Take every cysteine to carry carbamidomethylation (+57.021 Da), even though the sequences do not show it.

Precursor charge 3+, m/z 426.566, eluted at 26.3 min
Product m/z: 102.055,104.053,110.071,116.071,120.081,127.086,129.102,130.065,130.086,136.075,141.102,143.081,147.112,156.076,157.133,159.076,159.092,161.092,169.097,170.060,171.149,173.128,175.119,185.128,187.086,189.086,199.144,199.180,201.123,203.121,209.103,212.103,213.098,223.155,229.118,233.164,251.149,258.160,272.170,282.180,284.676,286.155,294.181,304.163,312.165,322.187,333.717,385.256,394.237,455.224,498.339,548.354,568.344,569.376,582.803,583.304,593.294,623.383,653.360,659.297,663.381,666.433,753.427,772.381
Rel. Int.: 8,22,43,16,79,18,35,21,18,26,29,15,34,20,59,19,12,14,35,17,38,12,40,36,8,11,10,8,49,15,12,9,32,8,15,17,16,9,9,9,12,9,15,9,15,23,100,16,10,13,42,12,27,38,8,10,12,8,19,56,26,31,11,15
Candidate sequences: {"LALAHLPEEER": "99%"}
Chemical formula: C56H92N16O18
Monoisotopic mass: 1276.6776 Da
Cleavages seen: 7 of 10
Stretches of unproven order: L3-A4, P7-E9
Labelled peaks:
ion	m/z
a2	157.133
y5	659.297
immonium H	110.071
y1	175.119
b2	185.128
y6	772.381
y7^2	455.224
y10^2 iso1	583.304
y2	304.163
immonium E	102.055
y10^2	582.803

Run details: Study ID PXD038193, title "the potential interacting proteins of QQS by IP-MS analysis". Derived from Arabidopsis thaliana. The sample: material: anthers; time: flower stage 12-15; genotype: QQS overexpression (35S:QQS-Flag); extract: anti-FLAG immunoprecipitation. Proteins were proteolysed with trypsin. The fragmentation method was HCD, and the measurements were made on LTQ.